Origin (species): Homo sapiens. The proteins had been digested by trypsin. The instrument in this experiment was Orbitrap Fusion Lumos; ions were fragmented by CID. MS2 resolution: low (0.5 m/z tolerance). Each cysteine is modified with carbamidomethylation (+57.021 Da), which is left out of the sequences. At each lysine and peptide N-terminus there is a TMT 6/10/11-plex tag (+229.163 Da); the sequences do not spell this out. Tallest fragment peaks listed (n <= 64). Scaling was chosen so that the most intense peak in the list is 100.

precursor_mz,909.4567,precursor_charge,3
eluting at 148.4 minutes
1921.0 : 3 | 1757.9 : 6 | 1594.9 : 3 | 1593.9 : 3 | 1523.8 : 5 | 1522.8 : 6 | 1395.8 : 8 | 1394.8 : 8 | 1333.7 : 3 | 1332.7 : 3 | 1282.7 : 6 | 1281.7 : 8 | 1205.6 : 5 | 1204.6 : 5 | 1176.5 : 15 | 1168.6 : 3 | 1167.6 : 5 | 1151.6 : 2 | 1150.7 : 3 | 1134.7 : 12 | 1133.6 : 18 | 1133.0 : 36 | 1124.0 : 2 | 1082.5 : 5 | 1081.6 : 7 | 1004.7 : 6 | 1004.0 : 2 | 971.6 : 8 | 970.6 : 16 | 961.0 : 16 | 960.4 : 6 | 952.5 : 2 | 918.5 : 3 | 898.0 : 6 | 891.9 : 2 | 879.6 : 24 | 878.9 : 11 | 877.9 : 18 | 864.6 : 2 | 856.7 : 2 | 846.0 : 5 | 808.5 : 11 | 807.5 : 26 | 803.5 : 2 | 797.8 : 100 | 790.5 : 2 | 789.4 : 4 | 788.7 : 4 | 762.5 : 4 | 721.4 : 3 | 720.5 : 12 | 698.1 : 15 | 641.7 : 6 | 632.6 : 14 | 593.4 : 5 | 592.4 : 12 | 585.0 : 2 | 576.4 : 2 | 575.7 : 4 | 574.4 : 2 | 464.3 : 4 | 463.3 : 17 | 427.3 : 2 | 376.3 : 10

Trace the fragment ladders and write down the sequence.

Precursor at m/z 909.4567 and 3+, hence neutral mass 2725.348 Da.

For the y series, read from the C-terminus and start from water plus a proton (19.018):
y1 376.3: +357.3 = K(+229.16)
y2 463.3: +87.0 = S
y3 592.4: +129.1 = E
y4 720.5: +128.1 = Q
y5 807.5: +87.0 = S
y6 970.6: +163.1 = Y
y7 1133.6: +163.0 = Y
y8 1204.6: +71.0 = A
y9 1332.7: +128.1 = Q
From the last y ion up to MH+: 1393.7 = residues left unassigned

The b-ion series, read from the N-terminus, with a start of 1.007 (one proton):
b? 803.5: +802.5 = residues left unassigned
b? 918.5: +115.0 = D
b? 1081.6: +163.1 = Y
b? 1281.7: +200.1 = perhaps A + E, or L/I + S, or T + V (order unknown)
b? 1394.8: +113.1 = L/I
b? 1522.8: +128.0 = Q
b? 1593.9: +71.1 = A

That gives (802.5 Da)DY(200.1 Da)LQAYYSQESK; these steps do not settle the rest. I and L are not distinguished.

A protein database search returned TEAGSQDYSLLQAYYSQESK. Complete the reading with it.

[+229.1629]-TEAGSQ accounts for the 802.5 gap (calc. 802.402).
SL accounts for the 200.1 gap (calc. 200.116).
Whole peptide: calculated 2725.349 Da, measured 2725.348.

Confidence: confident
Labelled peaks: 376.3 [y1], 463.3 [y2], 592.4 [y3], 720.5 [y4], 807.5 [y5], 970.6 [y6], 1133.6 [y7], 1204.6 [y8], 1332.7 [y9], 803.5 [b6], 918.5 [b7], 1081.6 [b8], 1281.7 [b10], 1394.8 [b11], 698.1 [b11²⁺], 1522.8 [b12], 1593.9 [b13], 797.8 [b13²⁺], 1133.0 [b18²⁺], 1176.5 [b19²⁺], 574.4 [y3-H2O], 952.5 [y6-H2O], 632.6 [b10-H2O²⁺], 464.3 [y2 M+1], 593.4 [y3 M+1], 721.4 [y4 M+1], 808.5 [y5 M+1], 971.6 [y6 M+1], 1082.5 [b8 M+1], 1134.7 [y7 M+1], 1205.6 [y8 M+1], 1282.7 [b10 M+1], 1333.7 [y9 M+1], 1395.8 [b11 M+1], 1523.8 [b12 M+1], 1594.9 [b13 M+1]